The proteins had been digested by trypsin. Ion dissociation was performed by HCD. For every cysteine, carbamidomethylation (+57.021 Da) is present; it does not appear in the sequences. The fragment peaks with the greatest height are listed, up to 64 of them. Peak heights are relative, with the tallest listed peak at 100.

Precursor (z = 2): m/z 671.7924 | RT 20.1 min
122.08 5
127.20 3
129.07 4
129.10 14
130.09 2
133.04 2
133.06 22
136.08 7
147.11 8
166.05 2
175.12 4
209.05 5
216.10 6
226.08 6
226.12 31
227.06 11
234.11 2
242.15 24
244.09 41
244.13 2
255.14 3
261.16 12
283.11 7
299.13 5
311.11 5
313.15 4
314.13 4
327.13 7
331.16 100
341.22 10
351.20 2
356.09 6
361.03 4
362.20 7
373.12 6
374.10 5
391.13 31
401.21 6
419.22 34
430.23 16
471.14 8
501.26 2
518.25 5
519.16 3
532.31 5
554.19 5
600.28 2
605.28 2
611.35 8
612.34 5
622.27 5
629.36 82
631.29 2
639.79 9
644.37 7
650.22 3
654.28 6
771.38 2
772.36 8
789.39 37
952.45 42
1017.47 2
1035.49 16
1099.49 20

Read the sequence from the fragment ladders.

Given a precursor m/z of 671.7924 and a charge of 2+, the neutral mass equals 1341.570 Da.

Beginning at water plus a proton (19.018), read the y ions from the C-terminus:
y1 147.11: +128.09 = K
y2 261.16: +114.05 = N
y3 362.20: +101.04 = T
y4 419.22: +57.02 = G
y5 532.31: +113.09 = L/I
y6 629.36: +97.05 = P
y7 789.39: +160.03 = C(+57.02)
y8 952.45: +163.06 = Y
y9 1099.49: +147.04 = M(+15.99)
From the end of the y ladder to the whole peptide (MH+): 243.09 = a gap consistent with D + Q, or E + N, or G + W

Reading from the N-terminal end, the b series starts at a proton (1.007):
b2 244.09: +243.08 = a gap consistent with D + Q, or E + N, or G + W
b3 391.13: +147.04 = M(+15.99)
b4 554.19: +163.06 = Y

So far the sequence reads [243.08]M(+15.99)YCPLGTNK, with masses in place of the unread parts. L is written for L/I.

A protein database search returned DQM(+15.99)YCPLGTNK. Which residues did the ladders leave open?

Gap 243.08 -> DQ (243.086)
The whole peptide comes to 1341.569 Da, against 1341.570 measured.

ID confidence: 99%
Interpreted peaks: y(1) (147.11), y(2) (261.16), y(3) (362.20), y(4) (419.22), y(5) (532.31), y(6) (629.36), y(7) (789.39), y(8) (952.45), y(9) (1099.49), b(2) (244.09), b(3) (391.13), b(4) (554.19), y(1)-H2O (129.10), y(1)-NH3 (130.09), y(2)-NH3 (244.13), y(4)-H2O (401.21), y(6)-H2O (611.35), y(6)-NH3 (612.34), y(7)-H2O (771.38), y(7)-NH3 (772.36), y(9)-CH4SO (1035.49), y(10)-H2O^2 (605.28), b(2)-H2O (226.08), b(2)-NH3 (227.06), b(3)-CH4SO (327.13), b(3)-H2O (373.12), b(3)-NH3 (374.10), b(5)-CH4SO (650.22), a(2) (216.10), precursor-CH4SO^2 (639.79), M(+15.99)Y-CO internal (283.11), M(+15.99)Y internal (311.11), M(+15.99)YC internal (471.14), Imm-C(cam) (133.04), Imm-Y (136.08)